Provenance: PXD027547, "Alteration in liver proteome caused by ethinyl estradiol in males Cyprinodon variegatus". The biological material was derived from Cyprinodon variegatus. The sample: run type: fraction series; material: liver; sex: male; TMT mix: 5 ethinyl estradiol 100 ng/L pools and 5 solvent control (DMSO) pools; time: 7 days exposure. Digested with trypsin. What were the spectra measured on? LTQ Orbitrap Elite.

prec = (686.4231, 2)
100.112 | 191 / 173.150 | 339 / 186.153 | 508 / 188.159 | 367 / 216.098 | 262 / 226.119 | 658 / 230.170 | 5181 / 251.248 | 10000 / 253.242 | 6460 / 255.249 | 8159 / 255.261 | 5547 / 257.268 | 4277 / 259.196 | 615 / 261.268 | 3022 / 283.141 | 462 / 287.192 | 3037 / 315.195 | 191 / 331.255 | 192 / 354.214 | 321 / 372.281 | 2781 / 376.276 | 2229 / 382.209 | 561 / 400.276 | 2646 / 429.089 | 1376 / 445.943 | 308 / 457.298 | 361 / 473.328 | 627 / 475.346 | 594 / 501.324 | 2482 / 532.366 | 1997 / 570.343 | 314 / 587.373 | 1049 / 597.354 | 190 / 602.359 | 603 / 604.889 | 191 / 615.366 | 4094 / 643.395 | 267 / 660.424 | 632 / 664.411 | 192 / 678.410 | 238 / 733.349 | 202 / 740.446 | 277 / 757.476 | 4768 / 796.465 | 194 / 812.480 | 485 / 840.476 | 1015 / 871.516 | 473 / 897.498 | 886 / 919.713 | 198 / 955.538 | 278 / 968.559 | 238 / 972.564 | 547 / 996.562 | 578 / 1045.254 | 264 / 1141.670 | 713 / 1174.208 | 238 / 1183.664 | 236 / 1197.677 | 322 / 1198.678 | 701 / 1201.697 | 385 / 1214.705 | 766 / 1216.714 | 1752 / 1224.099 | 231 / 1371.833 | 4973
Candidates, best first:
1. (+229.16)-GITNPQGVK(+229.16) 0.99
Modifications: a TMT 6/10/11-plex tag on the N-terminus and a TMT 6/10/11-plex tag on K9
Precursor error: +2.1 ppm
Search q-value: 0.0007
Neutral mass: 1370.832 Da
Identified fragments: 230.170 (cleaved tag); 259.196 (a1); 283.141 (internal PQG); 287.192 (b1); 372.281 (a2); 376.276 (y1); 382.209 (internal PQGV); 400.276 (b2); 473.328 (a3); 475.346 (y2); 501.324 (b3); 532.366 (y3); 587.373 (a4); 597.354 (b4-18); 615.366 (b4); 643.395 (y4-17); 660.424 (y4); 740.446 (y5-17); 757.476 (y5); 812.480 (a6); 840.476 (b6); 871.516 (y6); 897.498 (b7); 955.538 (y7-17); 972.564 (y7); 996.562 (b8); 1371.833 (prec)